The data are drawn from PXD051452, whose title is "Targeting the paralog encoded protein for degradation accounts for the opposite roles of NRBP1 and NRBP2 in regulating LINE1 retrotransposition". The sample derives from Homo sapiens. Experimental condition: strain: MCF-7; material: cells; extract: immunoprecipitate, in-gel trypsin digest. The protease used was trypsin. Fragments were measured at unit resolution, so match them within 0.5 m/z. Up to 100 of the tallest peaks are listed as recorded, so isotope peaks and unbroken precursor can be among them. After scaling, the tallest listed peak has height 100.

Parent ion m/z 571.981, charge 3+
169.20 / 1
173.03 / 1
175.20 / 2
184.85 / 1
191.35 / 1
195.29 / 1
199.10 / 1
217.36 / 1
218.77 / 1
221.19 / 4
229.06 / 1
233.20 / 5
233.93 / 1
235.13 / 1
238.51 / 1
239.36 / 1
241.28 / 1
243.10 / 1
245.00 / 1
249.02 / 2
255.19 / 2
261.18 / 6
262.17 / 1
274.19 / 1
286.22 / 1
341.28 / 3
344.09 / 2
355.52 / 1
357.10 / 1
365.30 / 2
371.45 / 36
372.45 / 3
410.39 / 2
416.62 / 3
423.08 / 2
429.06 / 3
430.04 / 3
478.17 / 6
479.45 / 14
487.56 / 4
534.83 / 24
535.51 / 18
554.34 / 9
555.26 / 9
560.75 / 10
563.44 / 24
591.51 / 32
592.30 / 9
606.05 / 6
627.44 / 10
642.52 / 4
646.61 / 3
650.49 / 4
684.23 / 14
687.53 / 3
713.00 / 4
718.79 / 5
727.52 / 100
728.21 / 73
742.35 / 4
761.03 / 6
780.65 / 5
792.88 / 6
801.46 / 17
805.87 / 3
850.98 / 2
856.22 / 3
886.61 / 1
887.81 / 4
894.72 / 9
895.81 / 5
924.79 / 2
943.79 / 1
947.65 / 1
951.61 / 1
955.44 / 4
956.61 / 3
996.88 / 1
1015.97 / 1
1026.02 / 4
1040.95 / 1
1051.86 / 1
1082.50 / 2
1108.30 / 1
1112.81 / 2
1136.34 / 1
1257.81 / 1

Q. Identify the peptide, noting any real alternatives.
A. IFSNALPDDLRSPIR
Confidence: 0.98
Competing matches: none in contention

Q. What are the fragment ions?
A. 175.20 y1, 233.20 a2, 261.18 b2, 371.45 y6 2+, 429.06 y7 2+, 479.45 y13-H2O 3+, 534.83 y9 2+ or b10-H2O 2+, 591.51 y10 2+, 684.23 y12 2+, 727.52 y13 2+, 955.44 b9-H2O, 956.61 b9-H2O iso1